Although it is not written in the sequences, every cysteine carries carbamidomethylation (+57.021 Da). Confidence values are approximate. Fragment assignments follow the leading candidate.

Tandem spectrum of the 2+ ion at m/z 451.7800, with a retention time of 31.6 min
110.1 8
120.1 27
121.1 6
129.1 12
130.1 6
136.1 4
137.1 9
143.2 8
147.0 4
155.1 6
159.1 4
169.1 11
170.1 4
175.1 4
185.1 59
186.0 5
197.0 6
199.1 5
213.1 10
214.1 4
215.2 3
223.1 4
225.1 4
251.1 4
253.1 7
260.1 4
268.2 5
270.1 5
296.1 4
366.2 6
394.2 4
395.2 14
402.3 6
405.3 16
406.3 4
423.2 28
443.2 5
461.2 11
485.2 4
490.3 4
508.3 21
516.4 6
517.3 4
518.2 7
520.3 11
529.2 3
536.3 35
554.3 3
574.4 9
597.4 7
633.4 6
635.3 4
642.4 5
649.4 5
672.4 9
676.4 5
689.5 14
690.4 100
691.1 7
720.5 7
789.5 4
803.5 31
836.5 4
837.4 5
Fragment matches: y6 (690.4), a2 (185.1), y7 (803.5), y3 (405.3), y4 (520.3), b2 (213.1), y1-H2O (137.1), y6-H2O (672.4), imm(H) (110.1), a7 (720.5), y1 (155.1), y5 (633.4), b3 (270.1), y2 (268.2), b6 (635.3), y3 13C (406.3)
Sequence: VIGIDHIK(+8.01) - almost certain
PTMs: a heavy SILAC label on K8
Theoretical neutral mass: 901.5477 Da
Precursor error: -2.4 ppm
Intensity explained: 44%
Cleavages seen: 7 of 7
Protein: Protein-L-isoaspartate(D-aspartate) O-methyltransferase (PCMT1, P22061)
Organism: Homo sapiens
Neutral mass: 901.545 Da
Residues whose order the peaks leave open: none

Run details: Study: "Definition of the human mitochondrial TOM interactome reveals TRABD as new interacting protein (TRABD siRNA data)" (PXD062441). The biological material was derived from Homo sapiens. Conditions of this sample: strain: HEK293 Flp-In T-REx; material: whole cell lysate; medium: SILAC DMEM high glucose with 10% dialyzed FBS; time: 72 h after siRNA transfection; silac mix: TRABD siRNA versus non-targeting siRNA. Enzyme used for proteolysis: trypsin. The mass spectrometer used was Orbitrap Ascend, with HCD as the fragmentation method. Fragment m/z values are accurate only to about 0.5.